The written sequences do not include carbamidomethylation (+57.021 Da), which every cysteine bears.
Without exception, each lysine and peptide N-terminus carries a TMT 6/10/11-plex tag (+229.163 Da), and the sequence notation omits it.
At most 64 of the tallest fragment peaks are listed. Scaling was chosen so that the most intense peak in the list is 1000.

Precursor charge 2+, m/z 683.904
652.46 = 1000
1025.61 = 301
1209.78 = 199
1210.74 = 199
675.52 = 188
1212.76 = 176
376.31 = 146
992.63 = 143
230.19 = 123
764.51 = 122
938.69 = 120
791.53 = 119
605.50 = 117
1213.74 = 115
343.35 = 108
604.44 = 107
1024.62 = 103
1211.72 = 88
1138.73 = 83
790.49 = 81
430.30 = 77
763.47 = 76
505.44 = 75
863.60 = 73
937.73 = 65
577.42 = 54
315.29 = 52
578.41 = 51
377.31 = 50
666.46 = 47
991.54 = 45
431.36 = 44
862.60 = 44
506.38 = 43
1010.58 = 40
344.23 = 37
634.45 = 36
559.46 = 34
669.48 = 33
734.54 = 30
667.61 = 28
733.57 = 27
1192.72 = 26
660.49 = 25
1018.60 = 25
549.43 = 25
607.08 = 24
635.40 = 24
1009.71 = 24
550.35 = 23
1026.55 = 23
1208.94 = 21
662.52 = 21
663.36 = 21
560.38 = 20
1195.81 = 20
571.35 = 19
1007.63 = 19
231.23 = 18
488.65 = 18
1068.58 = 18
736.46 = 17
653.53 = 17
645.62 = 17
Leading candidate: LSFGEVEK (almost certain)
Modifications: only the fixed ones; Elemental formula: C57[13C]8H105N11[15N]2O18; Explained intensity: 22%; Bonds covered: 7 of 7; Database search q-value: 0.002; Source protein: E3 ubiquitin-protein ligase UBR4 (UBR4, Q5T4S7); Protein positions: 4623-4630; Organism: Homo sapiens; Observed mass: 1365.793 Da; Termini: one end was not made by the enzyme; Order not shown by the fragments: none
Fragment ions:
376.31: y1
343.35: b1
604.44: y3
1024.62: y7
790.49: y5
430.30: b2
763.47: b5
505.44: y2
577.42: b3
315.29: a1
377.31: y1 isotope
991.54: b7
862.60: b6
634.45: b4
559.46: b3-H2O
733.57: y4
549.43: a3

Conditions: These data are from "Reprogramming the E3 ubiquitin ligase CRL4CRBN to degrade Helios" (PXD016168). Sampled organism(s): Homo sapiens. Sample conditions: run type: fraction series; strain: Jurkat; material: cells; health: T-cell acute lymphoblastic leukemia cell line; time: 4 hours; tmt channels: vehicle (DMSO) x3, ALV1 1 µM, ALV2 1 µM; fraction: 13. The peptides come from proteins digested with trypsin. Instrument: Orbitrap Fusion Lumos, CID. Fragment tolerance: 0.5 m/z.